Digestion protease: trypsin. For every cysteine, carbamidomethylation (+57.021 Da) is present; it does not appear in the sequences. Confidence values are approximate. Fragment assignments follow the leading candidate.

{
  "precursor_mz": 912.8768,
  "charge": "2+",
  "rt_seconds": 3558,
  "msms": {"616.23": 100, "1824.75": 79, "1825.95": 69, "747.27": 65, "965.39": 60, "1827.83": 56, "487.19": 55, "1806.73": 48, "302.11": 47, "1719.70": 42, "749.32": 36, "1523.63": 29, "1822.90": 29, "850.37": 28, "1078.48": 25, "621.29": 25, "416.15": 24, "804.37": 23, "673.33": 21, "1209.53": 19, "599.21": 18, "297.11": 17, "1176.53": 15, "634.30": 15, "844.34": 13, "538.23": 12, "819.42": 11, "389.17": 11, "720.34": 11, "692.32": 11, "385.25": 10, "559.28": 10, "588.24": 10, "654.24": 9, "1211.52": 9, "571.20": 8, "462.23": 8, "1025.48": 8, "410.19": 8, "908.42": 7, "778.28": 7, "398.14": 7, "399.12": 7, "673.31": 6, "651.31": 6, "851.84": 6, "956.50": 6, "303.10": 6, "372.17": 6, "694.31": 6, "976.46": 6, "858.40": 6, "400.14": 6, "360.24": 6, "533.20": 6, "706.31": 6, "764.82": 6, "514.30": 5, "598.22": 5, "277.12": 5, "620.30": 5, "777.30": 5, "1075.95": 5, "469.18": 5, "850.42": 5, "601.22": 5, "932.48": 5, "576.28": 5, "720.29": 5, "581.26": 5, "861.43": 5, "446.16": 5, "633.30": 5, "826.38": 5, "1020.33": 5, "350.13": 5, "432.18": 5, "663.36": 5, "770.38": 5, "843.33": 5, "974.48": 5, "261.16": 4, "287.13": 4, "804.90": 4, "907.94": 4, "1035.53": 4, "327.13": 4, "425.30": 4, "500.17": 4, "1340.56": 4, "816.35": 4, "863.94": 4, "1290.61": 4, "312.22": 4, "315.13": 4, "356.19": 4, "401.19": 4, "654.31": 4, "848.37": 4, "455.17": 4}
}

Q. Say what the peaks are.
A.
- 634.30: y5
- 749.32: y6
- 850.37: y7
- 965.39: y8
- 1078.48: y9
- 1209.53: y10
- 1523.63: y13
- 302.11: b2
- 416.15: b3
- 487.19: b4
- 616.23: b5
- 747.27: b6
- 398.14: b3-H2O
- 399.12: b3-NH3
- 469.18: b4-H2O
- 598.22: b5-H2O
- 599.21: b5-NH3
- 843.33: b7-NH3
- 588.24: a5
- 1824.75: parent
- 315.13: internal-NAE
- 372.17: internal-WNA
- 446.16: internal-NAEM

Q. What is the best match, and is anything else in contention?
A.
#1 DWNAEMLDTDDCLAR: very high

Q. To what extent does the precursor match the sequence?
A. From the calculated m/z, 912.8800, an error of -3.5 ppm follows.

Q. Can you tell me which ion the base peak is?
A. m/z 616.23, ion b5, the first 5 residues (DWNAE), charge 1+.

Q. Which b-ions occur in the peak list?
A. b2, b3, b4, b5 and b6.